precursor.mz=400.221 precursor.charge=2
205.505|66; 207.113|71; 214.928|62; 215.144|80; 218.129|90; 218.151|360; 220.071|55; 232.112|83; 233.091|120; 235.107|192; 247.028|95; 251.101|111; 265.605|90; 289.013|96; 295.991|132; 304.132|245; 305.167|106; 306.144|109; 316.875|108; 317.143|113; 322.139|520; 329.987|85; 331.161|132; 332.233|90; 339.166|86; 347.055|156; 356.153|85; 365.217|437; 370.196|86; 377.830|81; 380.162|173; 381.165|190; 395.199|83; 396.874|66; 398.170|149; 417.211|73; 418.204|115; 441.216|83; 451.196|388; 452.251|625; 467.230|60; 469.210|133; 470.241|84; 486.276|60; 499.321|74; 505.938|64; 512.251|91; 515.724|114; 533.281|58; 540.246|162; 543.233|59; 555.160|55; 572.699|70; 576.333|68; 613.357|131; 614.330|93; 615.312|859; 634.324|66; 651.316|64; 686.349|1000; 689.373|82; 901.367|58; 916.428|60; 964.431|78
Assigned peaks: 218.151: y2 +AK, 365.217: y3 +F, 452.251: y4 +S, 615.312: y5 +Y, 686.349: y6 +A, 417.211: b4-18, 306.144: int. SFA, 322.139: int. AYS, 380.162: int. YSF-18, 398.170: int. YSF, 469.210: int. AYSF
Top hit: LAYSFAK [0.95]
Modifications: none; Molecular formula: C39H58N8O10; Monoisotopic mass: 798.4276 Da; Explained intensity: 46%; Bonds covered: 5 of 6; Taxon: Saccharomyces cerevisiae; Precursor neutral mass: 798.427 Da; Residues the ladder does not order: A6-K7

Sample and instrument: The material is from Saccharomyces cerevisiae. For digestion, trypsin was used. Instrument = impact II. Fragments with a clear isotope pattern were recalculated as singly charged ions.